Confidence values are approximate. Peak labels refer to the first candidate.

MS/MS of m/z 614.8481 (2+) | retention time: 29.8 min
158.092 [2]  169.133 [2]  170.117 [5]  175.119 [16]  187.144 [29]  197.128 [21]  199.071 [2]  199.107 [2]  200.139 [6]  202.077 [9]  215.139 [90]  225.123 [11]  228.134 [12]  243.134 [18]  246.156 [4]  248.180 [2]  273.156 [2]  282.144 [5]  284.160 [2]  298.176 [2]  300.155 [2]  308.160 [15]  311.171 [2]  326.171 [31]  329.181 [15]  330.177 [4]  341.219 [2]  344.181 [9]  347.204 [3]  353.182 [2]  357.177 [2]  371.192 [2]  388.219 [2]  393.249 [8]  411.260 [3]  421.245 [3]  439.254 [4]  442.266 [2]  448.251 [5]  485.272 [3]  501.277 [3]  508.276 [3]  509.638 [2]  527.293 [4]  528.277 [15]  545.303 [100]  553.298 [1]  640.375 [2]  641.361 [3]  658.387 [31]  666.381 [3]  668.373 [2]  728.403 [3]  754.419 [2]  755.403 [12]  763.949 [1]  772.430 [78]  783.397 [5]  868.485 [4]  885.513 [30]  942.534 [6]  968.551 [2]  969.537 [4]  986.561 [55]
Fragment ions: 158.092 is y1-NH3+, 175.119 is y1+, 199.107 is PT internal, 200.139 is LN-CO internal, 215.139 is a2+, 225.123 is b2-H2O+, 228.134 is LN internal, 243.134 is b2+, 246.156 is y2+, 273.156 is y5++, 282.144 is PTT-H2O internal, 300.155 is PTT internal, 311.171 is TLN-H2O internal, 326.171 is b3-H2O+, 329.181 is TLN internal, 330.177 is y3-NH3+, 341.219 is LNL internal, 344.181 is b3+, 347.204 is y3+, 371.192 is PTTA internal, 439.254 is b4-H2O+, 442.266 is ITLN internal, 448.251 is y4+, 485.272 is y9-NH3++, 527.293 is y5-H2O+, 528.277 is y5-NH3+, 545.303 is y5+, 553.298 is b5-H2O+, 640.375 is y6-H2O+, 641.361 is y6-NH3+, 658.387 is y6+, 666.381 is b6-H2O+, 754.419 is y7-H2O+, 755.403 is y7-NH3+, 772.430 is y7+, 868.485 is y8-NH3+, 885.513 is y8+, 968.551 is y9-H2O+, 969.537 is y9-NH3+, 986.561 is y9+
Sequences that fit: {"EITLNLPTTAR": "firm"}
Modifications: none
Theoretical neutral mass: 1227.6823 Da
Precursor error: -0.5 ppm
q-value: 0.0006
Measured neutral mass: 1227.682 Da
Order taken from the database: E1-I2

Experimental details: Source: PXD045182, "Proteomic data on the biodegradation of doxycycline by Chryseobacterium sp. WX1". The sample analysed here came from Chryseobacterium sp. P567. The sample: strain: WX1; material: cells; time: 24 h; medium: doxycycline degradation medium. Digested with trypsin. Fragmentation was carried out by HCD, with Orbitrap Exploris 480 as the instrument.